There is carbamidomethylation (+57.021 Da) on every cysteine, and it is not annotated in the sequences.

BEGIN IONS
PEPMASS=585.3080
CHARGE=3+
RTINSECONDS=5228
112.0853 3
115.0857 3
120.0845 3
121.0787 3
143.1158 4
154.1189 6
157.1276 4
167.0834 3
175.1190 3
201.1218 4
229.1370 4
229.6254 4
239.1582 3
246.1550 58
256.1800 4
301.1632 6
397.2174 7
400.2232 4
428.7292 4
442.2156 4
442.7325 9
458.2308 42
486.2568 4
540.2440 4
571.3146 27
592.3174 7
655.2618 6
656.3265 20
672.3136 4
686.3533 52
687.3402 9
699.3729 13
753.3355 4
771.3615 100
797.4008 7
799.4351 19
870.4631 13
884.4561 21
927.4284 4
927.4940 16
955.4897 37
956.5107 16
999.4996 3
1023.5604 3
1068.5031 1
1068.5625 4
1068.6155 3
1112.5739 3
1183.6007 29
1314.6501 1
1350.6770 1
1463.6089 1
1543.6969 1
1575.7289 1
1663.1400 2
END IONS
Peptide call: VRDGLDDLALDIPDAR, probability 99%
Intensity explained: 74%
Bonds covered: 10 of 15
Observed mass: 1752.902 Da
What each peak is: 175.1190 y1 +R; 246.1550 y2 +A; 458.2308 y4 +PD; 229.6254 y4++; 571.3146 y5 +I; 686.3533 y6 +D; 799.4351 y7 +L; 400.2232 y7++; 870.4631 y8 +A; 256.1800 b2 +VR; 656.3265 b6; 771.3615 b7 +D; 884.4561 b8 +L; 442.7325 b8++; 955.4897 b9 +A; 1068.5625 b10 +L; 1183.6007 b11 +D; 927.4940 a9

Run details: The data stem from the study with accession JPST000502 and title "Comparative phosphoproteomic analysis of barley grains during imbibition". Conditions of this sample: organism: Hordeum vulgare; strain: Golden Promise; material: embryo; extract: phosphopeptide enrichment (HAMMOC, titania). Digest: trypsin. The instrument in this experiment was TripleTOF 5600.